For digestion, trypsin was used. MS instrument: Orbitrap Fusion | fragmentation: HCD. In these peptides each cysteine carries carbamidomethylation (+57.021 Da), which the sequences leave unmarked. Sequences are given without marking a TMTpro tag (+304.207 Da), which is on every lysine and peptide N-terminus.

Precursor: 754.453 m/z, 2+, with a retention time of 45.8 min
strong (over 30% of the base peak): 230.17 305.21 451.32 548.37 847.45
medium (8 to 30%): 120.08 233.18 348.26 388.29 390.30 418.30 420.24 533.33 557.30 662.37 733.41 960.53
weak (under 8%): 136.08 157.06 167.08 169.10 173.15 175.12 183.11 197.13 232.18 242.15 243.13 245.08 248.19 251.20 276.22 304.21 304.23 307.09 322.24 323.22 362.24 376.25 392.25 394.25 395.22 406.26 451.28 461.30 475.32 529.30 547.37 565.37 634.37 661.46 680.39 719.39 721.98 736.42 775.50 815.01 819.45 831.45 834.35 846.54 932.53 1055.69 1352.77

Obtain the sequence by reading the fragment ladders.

From precursor m/z 754.453 and charge 2+, the neutral mass comes to 1506.891 Da.

y ions: C-terminus first, starting mass water plus a proton (19.018):
y1 451.32: +432.30 = K(+304.21)
y2 548.37: +97.05 = P
y3 661.46: +113.09 = L/I
y4 775.50: +114.04 = N
y5 846.54: +71.04 = A
Going from the last y ion to the whole peptide (MH+): 661.36 = an unread stretch

Beginning at a proton (1.007), read the b ions from the N-terminus:
b1 418.30: +417.29 = L/I with the terminal +304.21
b2 533.33: +115.03 = D
b3 662.37: +129.04 = E
b4 733.41: +71.04 = A
b5 847.45: +114.04 = N
b6 960.53: +113.08 = L/I
How far from the last b ion to MH+ minus water? 529.36 = a gap consistent with K(+304.21) + P

The sequence assigned to this spectrum is LDEANLPK, and its computed mass is 1506.890 Da. The steps do not tell L from I, so the letters chosen there are not shown by the ladders.

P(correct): 99%
Matched peaks: 245.08: internal-DE | 305.21: tag ion | 390.30: a1 | 418.30: b1 | 451.32: y1 | 533.33: b2 | 548.37: y2 | 634.37: a3 | 661.46: y3 | 662.37: b3 | 733.41: b4 | 775.50: y4 | 819.45: a5 | 846.54: y5 | 847.45: b5 | 932.53: a6 | 960.53: b6